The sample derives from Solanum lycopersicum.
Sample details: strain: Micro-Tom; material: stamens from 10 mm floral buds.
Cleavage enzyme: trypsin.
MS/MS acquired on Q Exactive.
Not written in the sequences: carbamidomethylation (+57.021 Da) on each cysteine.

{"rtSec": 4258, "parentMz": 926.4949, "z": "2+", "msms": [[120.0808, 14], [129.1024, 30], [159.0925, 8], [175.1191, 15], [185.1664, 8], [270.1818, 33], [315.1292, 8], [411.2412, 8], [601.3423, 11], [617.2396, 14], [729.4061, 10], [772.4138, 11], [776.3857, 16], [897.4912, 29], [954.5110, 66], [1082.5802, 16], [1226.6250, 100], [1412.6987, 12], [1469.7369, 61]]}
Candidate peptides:
- IGVIGWGSQGPAQAQNLR (0.99)
Modifications: none; Monoisotopic mass: 1850.9751 Da; Intensity explained: 77%; Bonds covered: 10 of 17; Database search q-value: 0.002; Measured neutral mass: 1850.975 Da; Specificity: one end was not made by the enzyme; Stretches of unproven order: I1-V3, G7-S8, P11-A12, A14-L17
Peak assignments: 1226.6250 is y12 | 954.5110 is y9 | 1469.7369 is y14 | 270.1818 is b3 | 897.4912 is y8 | 1082.5802 is y10 | 175.1191 is y1 | 1412.6987 is y13 | 601.3423 is y5 | 729.4061 is y6 | 159.0925 is Imm-W